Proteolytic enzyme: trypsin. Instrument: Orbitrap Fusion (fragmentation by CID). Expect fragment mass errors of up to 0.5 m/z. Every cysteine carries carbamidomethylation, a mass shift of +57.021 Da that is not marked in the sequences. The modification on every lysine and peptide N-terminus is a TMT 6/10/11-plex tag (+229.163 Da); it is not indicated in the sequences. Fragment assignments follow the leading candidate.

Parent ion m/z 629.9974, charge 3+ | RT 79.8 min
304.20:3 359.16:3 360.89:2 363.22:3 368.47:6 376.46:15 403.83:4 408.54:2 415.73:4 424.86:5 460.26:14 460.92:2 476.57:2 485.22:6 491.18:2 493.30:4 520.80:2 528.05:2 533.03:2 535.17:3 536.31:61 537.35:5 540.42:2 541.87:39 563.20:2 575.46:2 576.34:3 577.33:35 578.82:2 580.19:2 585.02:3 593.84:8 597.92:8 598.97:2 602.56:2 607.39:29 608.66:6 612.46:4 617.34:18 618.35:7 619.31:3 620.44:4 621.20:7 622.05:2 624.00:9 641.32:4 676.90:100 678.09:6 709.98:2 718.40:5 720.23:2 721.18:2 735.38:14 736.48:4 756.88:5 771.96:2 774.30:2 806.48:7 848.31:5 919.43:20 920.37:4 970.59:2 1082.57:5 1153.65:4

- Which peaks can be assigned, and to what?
  m/z 676.90: b11++
m/z 536.31: y2
m/z 541.87: b8++
m/z 577.33: b9++
m/z 607.39: y3
m/z 919.43: b7
m/z 376.46: y1
m/z 460.26: b7++
m/z 735.38: y4
m/z 624.00: p-H2O+++
m/z 806.48: y5
m/z 485.22: y6++
m/z 1082.57: b8
m/z 537.35: y2 iso1
m/z 718.40: y4-NH3
m/z 424.86: b6++
m/z 920.37: b7 iso1
m/z 1153.65: b9
m/z 641.32: b10++
m/z 736.48: y4 iso1
m/z 415.73: b6-H2O++
m/z 403.83: y5++
m/z 304.20: y3++
m/z 520.80: y7++

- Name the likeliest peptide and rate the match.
  QGFNTAAYAQACK
ID confidence: 99%